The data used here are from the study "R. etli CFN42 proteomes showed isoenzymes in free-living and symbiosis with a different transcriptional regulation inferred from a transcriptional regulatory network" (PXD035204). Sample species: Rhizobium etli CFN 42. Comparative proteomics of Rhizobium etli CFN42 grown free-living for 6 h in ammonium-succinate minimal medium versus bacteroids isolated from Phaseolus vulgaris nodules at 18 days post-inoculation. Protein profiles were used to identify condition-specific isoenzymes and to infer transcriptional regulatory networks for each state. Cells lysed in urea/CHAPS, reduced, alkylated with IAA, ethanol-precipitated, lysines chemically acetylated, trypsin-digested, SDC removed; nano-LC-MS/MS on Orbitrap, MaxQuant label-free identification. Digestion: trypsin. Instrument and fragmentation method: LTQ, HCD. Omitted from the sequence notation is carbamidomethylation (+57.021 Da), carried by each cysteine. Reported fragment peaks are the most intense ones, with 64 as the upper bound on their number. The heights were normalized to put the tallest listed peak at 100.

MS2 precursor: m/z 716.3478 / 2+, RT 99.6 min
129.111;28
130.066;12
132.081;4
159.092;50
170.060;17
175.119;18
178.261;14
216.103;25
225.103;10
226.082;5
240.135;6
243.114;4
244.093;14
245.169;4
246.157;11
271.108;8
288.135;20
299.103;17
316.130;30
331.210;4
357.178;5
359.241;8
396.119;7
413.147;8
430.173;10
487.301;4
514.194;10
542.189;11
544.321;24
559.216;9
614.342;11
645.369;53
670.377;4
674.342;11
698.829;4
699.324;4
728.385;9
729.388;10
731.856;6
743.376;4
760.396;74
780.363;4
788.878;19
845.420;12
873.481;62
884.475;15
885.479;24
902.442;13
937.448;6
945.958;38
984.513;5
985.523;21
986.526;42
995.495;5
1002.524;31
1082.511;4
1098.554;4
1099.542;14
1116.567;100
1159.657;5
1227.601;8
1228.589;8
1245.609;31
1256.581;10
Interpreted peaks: 175.119 [y(1) +R], 246.157 [y(2) +A], 359.241 [y(3) +L], 487.301 [y(4) +Q], 544.321 [y(5) +G], 645.369 [y(6) +T], 760.396 [y(7) +D], 873.481 [y(8) +L], 1002.524 [y(9) +E], 1116.567 [y(10) +N], 1245.609 [y(11) +E], 316.130 [b(2) +WE], 430.173 [b(3) +N], 559.216 [b(4) +E], 743.376 [y(7)-NH3], 984.513 [y(9)-H2O], 1098.554 [y(10)-H2O], 1099.542 [y(10)-NH3], 1227.601 [y(11)-H2O], 1228.589 [y(11)-NH3], 413.147 [b(3)-NH3], 542.189 [b(4)-NH3], 288.135 [a(2)], 226.082 [int(EN-H2O)], 244.093 [int(EN)], 357.178 [int(NEL)], 159.092 [immonium W]
Best match: WENELDTGQLAR 99%
Molecular formula: C61H94N18O22; Mass error: +1.4 ppm; Bonds covered: 11 of 11; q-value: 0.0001; Taxon: Rhizobium etli; Precursor neutral mass: 1430.681 Da; Order not fixed by the main ion series: none